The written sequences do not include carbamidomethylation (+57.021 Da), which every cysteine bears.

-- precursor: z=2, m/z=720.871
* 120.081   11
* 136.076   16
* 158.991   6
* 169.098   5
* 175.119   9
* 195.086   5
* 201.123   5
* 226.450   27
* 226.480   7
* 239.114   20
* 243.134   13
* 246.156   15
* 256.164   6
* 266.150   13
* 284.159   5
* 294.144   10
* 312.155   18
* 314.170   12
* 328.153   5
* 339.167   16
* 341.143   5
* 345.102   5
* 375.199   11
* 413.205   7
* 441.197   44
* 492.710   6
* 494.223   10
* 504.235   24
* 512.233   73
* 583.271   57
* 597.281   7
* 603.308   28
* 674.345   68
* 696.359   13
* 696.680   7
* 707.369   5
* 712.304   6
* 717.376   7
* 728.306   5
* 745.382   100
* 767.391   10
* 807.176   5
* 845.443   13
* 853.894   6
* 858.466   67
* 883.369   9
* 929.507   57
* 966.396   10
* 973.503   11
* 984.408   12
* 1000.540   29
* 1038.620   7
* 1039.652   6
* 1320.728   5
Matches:
- (-17.03)-QSLEAALAAVEEAR - 99%
Modifications: cyclisation to pyroglutamate on the N-terminus
Formula: C61H101N17O23
Backbone bonds with an ion: 11 of 13
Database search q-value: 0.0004
Neutral mass: 1439.727 Da
Order not shown by the fragments: Q1-L3
Fragment ions:
| m/z | ion |
|---|---|
| 175.119 | y1 |
| 246.156 | y2 |
| 375.199 | y3 |
| 504.235 | y4 |
| 603.308 | y5 |
| 674.345 | y6 |
| 745.382 | y7 |
| 858.466 | y8 |
| 929.507 | y9 |
| 1000.540 | y10 |
| 312.155 | b3 |
| 441.197 | b4 |
| 512.233 | b5 |
| 583.271 | b6 |
| 696.359 | b7 |
| 767.391 | b8 |
| 294.144 | b3-H2O |
| 494.223 | b5-H2O |
| 284.159 | a3 |
| 413.205 | a4 |
| 201.123 | internal SL |
| 243.134 | internal LE |
| 256.164 | internal AAL |
| 314.170 | internal LEA |

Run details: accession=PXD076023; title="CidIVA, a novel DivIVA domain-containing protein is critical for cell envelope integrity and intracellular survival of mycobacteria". Conditions of this sample: organism: Mycobacterium smegmatis; material: cell lysate immunoprecipitate; treatment: anti-FLAG pull-down; time: 12 h growth. The enzyme used for digestion was trypsin. Instrument: orbitrap; fragmentation: HCD.